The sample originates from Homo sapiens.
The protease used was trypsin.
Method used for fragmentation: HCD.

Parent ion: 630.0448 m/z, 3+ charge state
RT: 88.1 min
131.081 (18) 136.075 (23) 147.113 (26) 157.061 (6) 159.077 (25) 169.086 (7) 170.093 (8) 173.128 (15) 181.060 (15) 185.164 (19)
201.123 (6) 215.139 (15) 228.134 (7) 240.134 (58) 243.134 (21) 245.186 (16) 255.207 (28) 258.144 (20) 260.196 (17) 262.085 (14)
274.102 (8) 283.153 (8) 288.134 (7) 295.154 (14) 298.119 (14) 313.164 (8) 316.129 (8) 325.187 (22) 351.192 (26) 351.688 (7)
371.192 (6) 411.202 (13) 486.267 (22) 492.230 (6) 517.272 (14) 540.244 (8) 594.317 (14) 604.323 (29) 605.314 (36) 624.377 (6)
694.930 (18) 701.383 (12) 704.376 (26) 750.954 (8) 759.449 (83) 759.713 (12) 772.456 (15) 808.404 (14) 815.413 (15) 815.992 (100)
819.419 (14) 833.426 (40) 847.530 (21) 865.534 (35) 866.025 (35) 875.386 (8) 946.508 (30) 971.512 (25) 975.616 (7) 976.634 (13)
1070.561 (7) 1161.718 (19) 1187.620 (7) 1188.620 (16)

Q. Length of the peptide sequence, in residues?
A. The peptide has 17 residues.

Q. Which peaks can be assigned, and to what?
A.
147.113: y1
260.196: y2
847.530: y7
975.616: y8
1161.718: y10
694.930: y12²⁺
759.449: y13²⁺
815.992: y14²⁺
865.534: y15²⁺
159.077: b2
258.144: b3
240.134: b3-H2O
131.081: a2
624.377: p-NH3³⁺
371.192: LEQ internal
136.075: Y immonium

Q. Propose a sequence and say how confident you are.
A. GTVLEQVSVKPTLYIIK, confident